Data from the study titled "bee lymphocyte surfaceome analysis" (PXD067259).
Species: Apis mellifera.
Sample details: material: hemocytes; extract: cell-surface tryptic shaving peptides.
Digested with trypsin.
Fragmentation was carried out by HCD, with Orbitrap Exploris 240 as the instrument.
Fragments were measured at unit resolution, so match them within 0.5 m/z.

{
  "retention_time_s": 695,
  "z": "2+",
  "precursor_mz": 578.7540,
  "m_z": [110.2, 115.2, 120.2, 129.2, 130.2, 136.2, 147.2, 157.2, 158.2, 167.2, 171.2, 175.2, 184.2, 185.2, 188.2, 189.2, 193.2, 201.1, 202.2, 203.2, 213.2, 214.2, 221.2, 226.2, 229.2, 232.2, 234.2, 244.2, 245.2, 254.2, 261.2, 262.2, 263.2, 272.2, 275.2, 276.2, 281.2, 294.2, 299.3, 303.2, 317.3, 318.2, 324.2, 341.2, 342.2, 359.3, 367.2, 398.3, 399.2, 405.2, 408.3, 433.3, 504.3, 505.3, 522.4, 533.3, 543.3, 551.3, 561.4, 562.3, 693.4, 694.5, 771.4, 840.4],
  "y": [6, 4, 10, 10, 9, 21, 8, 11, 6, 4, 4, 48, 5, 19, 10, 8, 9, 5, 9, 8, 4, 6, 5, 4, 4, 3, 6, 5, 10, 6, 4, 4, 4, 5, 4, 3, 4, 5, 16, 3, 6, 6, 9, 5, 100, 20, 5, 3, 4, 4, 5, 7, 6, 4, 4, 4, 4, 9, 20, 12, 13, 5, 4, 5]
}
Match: DSNFGNNNFK, confident
Modifications: none; Elemental formula: C49H69N15O18; Monoisotopic mass: 1155.4945 Da; Matched intensity: 27%; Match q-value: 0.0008; Source protein: RNA helicase (LOC726768, A0A7M7GRP4); Protein positions: 40-49; Species: Apis mellifera; Observed mass: 1155.493 Da
Assignments: 175.2 = a2 | 185.2 = b2-H2O | 299.3 = b3-H2O | 693.4 = y6 | 120.2 = imm F | 129.2 = y1-H2O | 147.2 = y1 | 317.3 = b3 | 694.5 = y6 isotope | 294.2 = y2 | 408.3 = y3 | 840.4 = y7 | 522.4 = y4